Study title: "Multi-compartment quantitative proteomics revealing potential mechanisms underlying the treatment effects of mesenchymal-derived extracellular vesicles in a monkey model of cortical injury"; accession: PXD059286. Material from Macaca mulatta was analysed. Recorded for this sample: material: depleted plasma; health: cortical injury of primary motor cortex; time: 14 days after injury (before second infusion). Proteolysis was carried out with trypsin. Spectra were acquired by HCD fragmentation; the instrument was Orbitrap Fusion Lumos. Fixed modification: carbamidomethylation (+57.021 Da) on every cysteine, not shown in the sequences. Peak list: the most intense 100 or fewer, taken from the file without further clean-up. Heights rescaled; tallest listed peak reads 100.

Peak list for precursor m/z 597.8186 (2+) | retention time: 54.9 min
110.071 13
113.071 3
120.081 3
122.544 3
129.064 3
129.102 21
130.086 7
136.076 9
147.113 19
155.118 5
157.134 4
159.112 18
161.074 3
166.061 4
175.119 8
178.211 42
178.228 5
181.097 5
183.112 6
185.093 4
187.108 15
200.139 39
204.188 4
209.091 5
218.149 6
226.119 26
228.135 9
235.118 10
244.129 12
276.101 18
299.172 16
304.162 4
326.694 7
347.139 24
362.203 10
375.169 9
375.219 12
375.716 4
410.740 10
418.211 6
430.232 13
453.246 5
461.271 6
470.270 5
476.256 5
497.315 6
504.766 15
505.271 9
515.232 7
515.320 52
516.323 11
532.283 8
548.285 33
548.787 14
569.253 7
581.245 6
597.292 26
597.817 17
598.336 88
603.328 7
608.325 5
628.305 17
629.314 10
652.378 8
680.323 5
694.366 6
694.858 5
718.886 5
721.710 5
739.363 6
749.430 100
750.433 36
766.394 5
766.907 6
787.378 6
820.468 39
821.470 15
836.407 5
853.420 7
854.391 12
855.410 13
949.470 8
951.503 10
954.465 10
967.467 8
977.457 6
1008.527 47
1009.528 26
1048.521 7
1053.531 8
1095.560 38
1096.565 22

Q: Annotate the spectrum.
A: 147.113 y1 +K | 218.149 y2 +A | 515.320 y5 +PSL | 652.378 y6 +H | 326.694 y6(2+) | 749.430 y7 +P | 375.219 y7(2+) | 820.468 y8 +A | 410.740 y8(2+) | 951.503 y9 +M | 476.256 y9(2+) | 1008.527 y10 +G | 504.766 y10(2+) | 1095.560 y11 +S | 548.285 y11(2+) | 187.108 b2 +VS | 244.129 b3 +G | 375.169 b4 +M | 680.323 b7 +APH | 1048.521 b11 | 129.102 y1-18 | 130.086 y1-17 | 200.139 y2-18 | 497.315 y5-18 | 226.119 b3-18 | 159.112 a2 | 597.817 p(2+) | 185.093 int PS | 235.118 int PH | 276.101 int SGM | 347.139 int SGMA | 603.328 int PHPSLA | 110.071 immonium H | 505.271 y10(2+) isotope | 516.323 y5 isotope | 548.787 y11(2+) isotope | 750.433 y7 isotope | 821.470 y8 isotope | 1009.528 y10 isotope | 1096.565 y11 isotope

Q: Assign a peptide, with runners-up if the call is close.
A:
1. VSGMAPHPSLAK | 99%

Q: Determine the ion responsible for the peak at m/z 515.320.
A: The m/z 515.320 peak is y5, meaning the last 5 residues (PSLAK), charge 1+.

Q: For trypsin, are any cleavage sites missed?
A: No.

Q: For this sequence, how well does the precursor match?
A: Referenced to the computed m/z of 597.8186, the error is 0.0 ppm.